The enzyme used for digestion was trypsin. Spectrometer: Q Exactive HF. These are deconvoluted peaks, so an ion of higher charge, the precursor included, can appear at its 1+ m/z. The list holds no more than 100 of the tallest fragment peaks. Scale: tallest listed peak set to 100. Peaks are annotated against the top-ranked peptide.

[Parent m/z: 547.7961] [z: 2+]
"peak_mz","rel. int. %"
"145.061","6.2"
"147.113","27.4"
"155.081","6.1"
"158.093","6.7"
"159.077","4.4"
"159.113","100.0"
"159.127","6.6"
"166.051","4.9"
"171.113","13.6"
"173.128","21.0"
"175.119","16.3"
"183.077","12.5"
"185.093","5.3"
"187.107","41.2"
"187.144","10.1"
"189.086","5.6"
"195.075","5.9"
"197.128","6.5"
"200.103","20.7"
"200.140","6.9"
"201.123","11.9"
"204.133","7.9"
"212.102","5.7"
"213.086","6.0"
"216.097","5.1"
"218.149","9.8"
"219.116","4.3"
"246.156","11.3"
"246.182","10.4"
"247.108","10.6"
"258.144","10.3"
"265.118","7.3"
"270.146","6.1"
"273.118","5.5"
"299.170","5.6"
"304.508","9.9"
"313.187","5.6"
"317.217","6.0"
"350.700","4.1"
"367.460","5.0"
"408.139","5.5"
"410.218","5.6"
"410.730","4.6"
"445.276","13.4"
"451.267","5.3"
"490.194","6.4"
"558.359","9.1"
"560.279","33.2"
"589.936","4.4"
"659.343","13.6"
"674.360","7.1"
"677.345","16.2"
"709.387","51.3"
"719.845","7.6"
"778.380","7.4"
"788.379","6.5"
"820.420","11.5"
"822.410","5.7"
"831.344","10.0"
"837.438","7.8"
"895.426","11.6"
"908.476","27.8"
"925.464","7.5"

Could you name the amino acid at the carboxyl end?
Residue: lysine (K).

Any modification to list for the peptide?
Modifications to report: none.

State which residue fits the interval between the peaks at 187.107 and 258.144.
Spacing 71.037 -> alanine (A), residue mass 71.037.

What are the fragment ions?
- y(1) +K, 147.113
- y(2) +A, 218.149
- y(5) +GGI, 445.276
- y(7) +YT, 709.387
- y(8) +Q, 837.438
- y(9) +A, 908.476
- b(2) +SV, 187.107
- b(3) +A, 258.144
- y(2)-H2O, 200.140
- y(2)-NH3, 201.123
- y(8)-NH3, 820.420
- y(8)-H2O^2, 410.218
- a(2), 159.113
- internal TG, 159.077
- internal VA, 171.113
- internal AQ, 200.103
- internal TGG, 216.097
- internal YT-H2O, 247.108
- internal YT, 265.118
- internal VAQ, 299.170

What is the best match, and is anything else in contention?
1) SVAQYTGGIAK | confident

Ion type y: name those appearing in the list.
y1, y2, y5, y7, y8 and y9.